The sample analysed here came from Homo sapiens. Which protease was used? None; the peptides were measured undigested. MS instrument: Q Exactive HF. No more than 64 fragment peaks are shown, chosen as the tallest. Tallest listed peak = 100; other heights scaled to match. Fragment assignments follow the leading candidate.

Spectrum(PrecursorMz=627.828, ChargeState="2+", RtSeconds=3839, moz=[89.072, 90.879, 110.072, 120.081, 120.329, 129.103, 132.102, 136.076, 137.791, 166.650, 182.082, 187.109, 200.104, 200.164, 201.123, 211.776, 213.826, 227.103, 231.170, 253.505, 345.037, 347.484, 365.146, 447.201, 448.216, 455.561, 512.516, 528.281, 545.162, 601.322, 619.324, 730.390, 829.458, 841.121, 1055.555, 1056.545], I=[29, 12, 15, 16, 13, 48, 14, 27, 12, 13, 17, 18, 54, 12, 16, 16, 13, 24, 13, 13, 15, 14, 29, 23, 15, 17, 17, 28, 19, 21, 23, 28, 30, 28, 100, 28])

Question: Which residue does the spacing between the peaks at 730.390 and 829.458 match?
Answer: The two peaks differ by 99.068; this matches valine (V), residue mass 99.068.

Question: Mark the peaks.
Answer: [(110.072, "immonium H"), (136.076, "immonium Y"), (182.082, "y1+"), (200.104, "b2+"), (227.103, "int PE"), (447.201, "y3+"), (528.281, "y9++"), (730.390, "y6+"), (829.458, "y7+"), (1055.555, "y9+"), (1056.545, "b10-NH3+")]

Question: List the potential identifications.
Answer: AQPEVGLIHQY
Probability: 99%

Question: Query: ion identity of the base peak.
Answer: m/z 1055.555 is due to y9+, that is, the last 9 residues (PEVGLIHQY), charge 1+.